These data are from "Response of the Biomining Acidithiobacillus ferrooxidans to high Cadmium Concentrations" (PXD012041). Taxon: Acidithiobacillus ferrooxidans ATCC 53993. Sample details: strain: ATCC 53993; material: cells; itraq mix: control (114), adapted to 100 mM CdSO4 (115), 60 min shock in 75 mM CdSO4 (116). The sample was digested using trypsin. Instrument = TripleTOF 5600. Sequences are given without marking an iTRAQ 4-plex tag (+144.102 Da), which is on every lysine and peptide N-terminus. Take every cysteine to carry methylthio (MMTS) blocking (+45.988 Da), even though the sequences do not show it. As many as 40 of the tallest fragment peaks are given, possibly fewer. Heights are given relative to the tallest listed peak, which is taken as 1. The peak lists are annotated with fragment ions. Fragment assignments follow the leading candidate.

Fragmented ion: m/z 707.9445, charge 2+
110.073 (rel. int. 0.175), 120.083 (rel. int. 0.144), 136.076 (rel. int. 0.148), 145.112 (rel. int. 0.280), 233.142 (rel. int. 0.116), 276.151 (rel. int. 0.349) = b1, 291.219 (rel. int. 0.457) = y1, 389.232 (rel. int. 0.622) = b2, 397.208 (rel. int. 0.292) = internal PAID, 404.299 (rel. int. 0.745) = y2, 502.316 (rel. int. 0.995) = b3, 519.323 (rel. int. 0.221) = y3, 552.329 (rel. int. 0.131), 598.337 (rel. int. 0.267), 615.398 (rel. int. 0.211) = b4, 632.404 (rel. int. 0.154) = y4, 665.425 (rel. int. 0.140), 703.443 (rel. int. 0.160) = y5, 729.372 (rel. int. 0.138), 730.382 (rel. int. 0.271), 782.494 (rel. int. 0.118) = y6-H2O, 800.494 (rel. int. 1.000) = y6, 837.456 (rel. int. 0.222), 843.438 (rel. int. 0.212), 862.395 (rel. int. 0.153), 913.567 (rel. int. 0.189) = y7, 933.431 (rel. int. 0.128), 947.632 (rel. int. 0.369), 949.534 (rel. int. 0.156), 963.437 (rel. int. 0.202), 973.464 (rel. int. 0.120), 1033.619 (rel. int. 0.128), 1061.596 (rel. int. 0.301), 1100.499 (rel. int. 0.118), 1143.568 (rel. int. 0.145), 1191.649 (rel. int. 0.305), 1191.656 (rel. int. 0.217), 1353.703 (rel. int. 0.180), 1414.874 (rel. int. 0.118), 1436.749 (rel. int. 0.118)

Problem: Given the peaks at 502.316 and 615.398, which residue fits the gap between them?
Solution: For a gap of 113.082, the match is leucine or isoleucine (L/I), with residue mass 113.084.

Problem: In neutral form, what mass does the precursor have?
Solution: The neutral mass is 1413.874 Da, from (m/z − 1.00728) × 2.

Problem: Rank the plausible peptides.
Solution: MLLIPAIDLK, probability 99%

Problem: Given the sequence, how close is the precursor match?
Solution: Theoretical m/z = 707.9509, thus error = -9.1 ppm.